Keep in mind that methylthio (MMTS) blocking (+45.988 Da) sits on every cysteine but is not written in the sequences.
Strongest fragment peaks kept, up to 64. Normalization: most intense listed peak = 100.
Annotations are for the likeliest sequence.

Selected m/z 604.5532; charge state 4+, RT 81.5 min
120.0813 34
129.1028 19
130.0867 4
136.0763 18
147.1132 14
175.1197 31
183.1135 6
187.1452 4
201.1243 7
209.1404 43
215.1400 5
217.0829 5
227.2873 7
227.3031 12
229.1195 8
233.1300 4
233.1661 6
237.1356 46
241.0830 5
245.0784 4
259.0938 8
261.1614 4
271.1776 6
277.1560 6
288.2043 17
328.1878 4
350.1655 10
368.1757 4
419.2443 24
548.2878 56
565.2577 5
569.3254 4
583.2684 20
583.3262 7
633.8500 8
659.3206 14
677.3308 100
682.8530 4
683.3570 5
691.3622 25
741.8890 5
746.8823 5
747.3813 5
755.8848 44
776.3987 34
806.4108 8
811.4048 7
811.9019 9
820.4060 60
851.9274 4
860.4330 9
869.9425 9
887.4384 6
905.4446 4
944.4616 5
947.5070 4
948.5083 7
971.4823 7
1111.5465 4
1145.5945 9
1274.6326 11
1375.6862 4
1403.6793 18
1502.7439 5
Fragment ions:
175.1197: y1+
187.1452: int(LT-CO)
201.1243: int(EV-CO)
209.1404: a2+
215.1400: int(LT)
217.0829: int(TD)
229.1195: int(EV)
237.1356: b2+
241.0830: int(EE-H2O)
245.0784: int(DE)
259.0938: int(EE)
271.1776: y2-NH3+
288.2043: y2+
350.1655: b3-H2O+
368.1757: b3+
419.2443: y3+
548.2878: y4+
565.2577: b5-H2O+
583.2684: b5+
583.3262: b10++
633.8500: b11++
659.3206: y5-H2O+
677.3308: y5+
682.8530: b12-NH3++
683.3570: b12-NH3++ M+1
691.3622: b12++
746.8823: b13-H2O++
747.3813: b13-H2O++ M+1
755.8848: b13++
776.3987: y6+
811.4048: b14-H2O++
811.9019: b14-H2O++ M+1
820.4060: b14++
860.4330: y14++
869.9425: b15++
887.4384: y7-H2O+
905.4446: y7+
Potential peptides:
  HVMTNLGEK(me3)LTDEEVEEMIR: 0.85
Mods: trimethylation on K9
Error: +0.6 ppm
Bond coverage: 14 of 19
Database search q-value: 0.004
Observed mass: 2414.184 Da
Order not shown by the fragments: H1-V2, T4-N5, G7-L10

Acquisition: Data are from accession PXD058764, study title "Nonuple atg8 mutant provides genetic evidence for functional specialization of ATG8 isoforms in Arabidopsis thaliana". Sample source (organism): Arabidopsis thaliana. Seedlings in ½ MS or nitrogen-free ½ MS overnight, 50 µM biotin 1 h; streptavidin pull-down, on-bead trypsin digestion; nanoLC C18 120 min gradient, Orbitrap Exploris 480 DDA with FAIMS (CV −45/−60/−75 V). Experimental condition: strain: Col-0; material: seedlings, 7-day-old; extract: streptavidin pull-down of biotinylated proteins, on-bead trypsin digest. Digest: trypsin. Fragmentation: HCD; instrument: Orbitrap Exploris 480.